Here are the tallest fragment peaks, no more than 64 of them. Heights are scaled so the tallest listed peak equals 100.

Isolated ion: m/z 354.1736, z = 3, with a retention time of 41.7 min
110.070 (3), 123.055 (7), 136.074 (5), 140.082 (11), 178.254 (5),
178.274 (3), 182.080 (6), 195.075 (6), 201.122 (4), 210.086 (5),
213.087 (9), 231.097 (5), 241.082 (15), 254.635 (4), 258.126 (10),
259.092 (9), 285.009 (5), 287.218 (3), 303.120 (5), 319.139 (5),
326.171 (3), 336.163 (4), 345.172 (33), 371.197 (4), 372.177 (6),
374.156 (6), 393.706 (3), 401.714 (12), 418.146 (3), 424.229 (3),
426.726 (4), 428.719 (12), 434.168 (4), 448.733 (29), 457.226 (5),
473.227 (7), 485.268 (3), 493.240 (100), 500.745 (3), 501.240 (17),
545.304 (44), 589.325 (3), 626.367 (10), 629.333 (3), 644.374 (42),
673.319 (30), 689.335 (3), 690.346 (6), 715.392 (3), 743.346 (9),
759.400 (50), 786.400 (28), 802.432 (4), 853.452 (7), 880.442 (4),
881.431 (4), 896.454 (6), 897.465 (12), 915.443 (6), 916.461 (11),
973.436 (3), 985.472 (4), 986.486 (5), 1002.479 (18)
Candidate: EELRVDHY - almost certain, 99%
PTMs: none; Chemical formula: C46H69N13O16; Theoretical neutral mass: 1059.4985 Da; Error: +0.4 ppm; Bond coverage: 7 of 7; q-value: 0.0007; Protein match: Protein DBF4 homolog A (DBF4, Q9UBU7); Position in protein: 475-482; Species: Homo sapiens
Fragment annotation: {"110.070": "imm H", "136.074": "imm Y", "182.080": "y1+", "231.097": "a2+", "241.082": "b2-H2O+", "259.092": "b2+", "303.120": "z2+", "319.139": "y2+", "336.163": "y5-H2O++", "345.172": "y5++", "372.177": "b3+", "393.706": "z6++", "401.714": "y6++", "418.146": "z3+", "434.168": "y3+", "448.733": "c7++", "457.226": "y7-H2O++", "545.304": "c4+", "644.374": "c5+", "673.319": "z5+", "689.335": "y5+", "759.400": "c6+", "786.400": "z6+", "802.432": "y6+", "896.454": "c7+", "915.443": "z7+"}

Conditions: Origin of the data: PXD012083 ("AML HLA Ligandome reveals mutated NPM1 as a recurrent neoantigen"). Derived from Homo sapiens. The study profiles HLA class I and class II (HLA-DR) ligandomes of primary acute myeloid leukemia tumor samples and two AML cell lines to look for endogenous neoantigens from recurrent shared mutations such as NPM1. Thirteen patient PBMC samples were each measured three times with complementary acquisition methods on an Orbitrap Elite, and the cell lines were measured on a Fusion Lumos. These peptides were analyzed without prior protease digestion. How were the ions fragmented? By EThcD.